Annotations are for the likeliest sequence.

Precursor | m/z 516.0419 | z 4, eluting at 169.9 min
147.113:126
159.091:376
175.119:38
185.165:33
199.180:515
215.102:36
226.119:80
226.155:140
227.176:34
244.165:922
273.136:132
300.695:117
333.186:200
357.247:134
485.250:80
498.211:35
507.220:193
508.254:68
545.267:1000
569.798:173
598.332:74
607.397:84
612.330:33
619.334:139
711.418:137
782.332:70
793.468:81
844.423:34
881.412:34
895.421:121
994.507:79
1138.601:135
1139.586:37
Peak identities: 147.113 y1; 159.091 W immonium; 199.180 a2; 215.102 int VD; 226.155 b4-18(2+); 227.176 b2; 244.165 y2; 357.247 y3; 485.250 int KNNQ; 569.798 y9(2+); 607.397 y5; 612.330 y15(3+); 619.334 y10(2+); 711.418 b6; 793.468 y6; 1138.601 y9
Proposed peptides: {"IIKNNQIVDETWHLLPK": "85%", "IIKNNQLVDETWHLLPK": "15%"}
Formula: C95H153N25O26 | Monoisotopic mass: 2060.1419 Da | Mass error: -1.6 ppm | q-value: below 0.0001 | Protein match: DUF934 domain-containing protein (PP_2370, Q88KC0) | Position in protein: 4-20 | Organism: Pseudomonas putida

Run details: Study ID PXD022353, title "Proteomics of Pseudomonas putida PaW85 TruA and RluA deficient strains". The sample was sourced from Pseudomonas putida KT2440. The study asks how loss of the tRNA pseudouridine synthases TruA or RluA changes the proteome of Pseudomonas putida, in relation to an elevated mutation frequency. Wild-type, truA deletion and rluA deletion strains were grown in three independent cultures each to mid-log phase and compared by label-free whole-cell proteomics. Conditions of this sample: strain: PaW85 (KT2440 isogenic); material: whole cells; genotype: rluA deletion; medium: M9 glucose + casamino acids; time: mid-log phase. The protease used was trypsin. Instrument used: LTQ Orbitrap XL.